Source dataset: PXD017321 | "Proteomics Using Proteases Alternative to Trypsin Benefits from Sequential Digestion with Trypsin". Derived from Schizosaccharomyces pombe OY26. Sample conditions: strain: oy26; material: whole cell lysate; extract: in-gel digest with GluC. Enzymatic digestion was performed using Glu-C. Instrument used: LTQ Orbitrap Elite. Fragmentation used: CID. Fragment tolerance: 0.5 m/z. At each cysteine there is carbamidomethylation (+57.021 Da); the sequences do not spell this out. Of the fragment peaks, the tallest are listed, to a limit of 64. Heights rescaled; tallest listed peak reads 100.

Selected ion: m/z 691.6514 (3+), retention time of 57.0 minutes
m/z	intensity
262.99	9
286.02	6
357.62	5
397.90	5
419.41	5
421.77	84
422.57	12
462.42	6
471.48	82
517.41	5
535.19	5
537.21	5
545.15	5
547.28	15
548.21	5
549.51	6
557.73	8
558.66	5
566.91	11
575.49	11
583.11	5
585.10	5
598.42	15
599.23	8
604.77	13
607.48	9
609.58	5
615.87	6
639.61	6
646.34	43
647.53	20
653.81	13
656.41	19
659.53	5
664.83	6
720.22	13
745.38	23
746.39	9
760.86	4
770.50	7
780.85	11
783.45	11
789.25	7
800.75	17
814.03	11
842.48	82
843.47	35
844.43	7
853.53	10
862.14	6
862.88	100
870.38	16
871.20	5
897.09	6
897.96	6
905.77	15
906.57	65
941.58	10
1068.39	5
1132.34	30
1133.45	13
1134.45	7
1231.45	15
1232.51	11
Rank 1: DM[+15.9949]SPSTHNMDVPVVKRDE - 98%
Modifications: oxidation on M2
Elemental formula: C84H137N25O32S2
Calculated monoisotopic mass: 2071.9303 Da
Precursor error: +1.0 ppm
Cleavages seen: 9 of 17
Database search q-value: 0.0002
Order taken from the database: D1-S3, H7-D10, K15-E18
What each peak is: 262.99 = y2 or b2, 421.77 = y7^2, 471.48 = y8^2, 547.28 = y4, 548.21 = y4 M+1, 557.73 = b10-H2O^2, 566.91 = b10^2, 575.49 = y15^3, 646.34 = y5, 647.53 = y5 M+1, 664.83 = b12^2, 720.22 = y12^2, 745.38 = y6, 746.39 = y6 M+1, 770.50 = y13^2, 814.03 = y14^2, 842.48 = y7, 843.47 = y7 M+1, 853.53 = y15-H2O^2, 862.88 = y15^2, 905.77 = b16^2 or y16^2, 941.58 = y8, 1132.34 = b10, 1133.45 = b10 M+1, 1231.45 = b11, 1232.51 = b11 M+1